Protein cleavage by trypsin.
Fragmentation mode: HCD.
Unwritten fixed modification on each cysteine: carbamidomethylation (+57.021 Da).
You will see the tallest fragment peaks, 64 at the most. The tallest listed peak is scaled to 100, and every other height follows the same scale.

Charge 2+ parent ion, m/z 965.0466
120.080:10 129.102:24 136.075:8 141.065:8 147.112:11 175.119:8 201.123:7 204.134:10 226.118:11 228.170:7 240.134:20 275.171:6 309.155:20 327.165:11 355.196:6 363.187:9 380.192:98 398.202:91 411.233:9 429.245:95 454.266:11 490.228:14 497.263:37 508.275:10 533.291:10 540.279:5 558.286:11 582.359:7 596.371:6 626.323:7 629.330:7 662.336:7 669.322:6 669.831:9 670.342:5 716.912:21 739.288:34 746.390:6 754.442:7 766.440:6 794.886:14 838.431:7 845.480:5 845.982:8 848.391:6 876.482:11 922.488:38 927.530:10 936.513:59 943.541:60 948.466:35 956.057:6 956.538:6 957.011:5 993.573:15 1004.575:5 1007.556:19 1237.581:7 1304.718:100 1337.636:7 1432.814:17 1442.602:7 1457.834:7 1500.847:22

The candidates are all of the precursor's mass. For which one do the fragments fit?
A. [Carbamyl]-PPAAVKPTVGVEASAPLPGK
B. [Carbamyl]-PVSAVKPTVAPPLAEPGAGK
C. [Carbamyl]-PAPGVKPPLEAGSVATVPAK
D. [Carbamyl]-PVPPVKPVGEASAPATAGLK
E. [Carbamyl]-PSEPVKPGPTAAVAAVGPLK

Candidate B: [Carbamyl]-PVSAVKPTVAPPLAEPGAGK. Matched b and y ions per candidate: 6 for A, 19 for B, 3 for C, 5 for D and 2 for E.

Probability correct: 99%
What each peak is:
* 129.102 = y1-H2O
* 141.065 = b1
* 147.112 = y1
* 201.123 = internal-TV
* 204.134 = y2
* 226.118 = internal-PGA
* 228.170 = internal-VK
* 240.134 = b2
* 275.171 = y3
* 309.155 = b3-H2O
* 327.165 = b3
* 380.192 = b4-H2O
* 398.202 = b4
* 429.245 = y5
* 508.275 = internal-PPLAE
* 540.279 = y6-H2O
* 558.286 = y6
* 629.330 = y7
* 716.912 = y15 2+
* 766.440 = y16 2+
* 845.480 = y18 2+
* 845.982 = y18 2+ iso1
* 936.513 = y10
* 993.573 = b10
* 1007.556 = y11
* 1304.718 = y14
* 1432.814 = y15
* 1500.847 = b15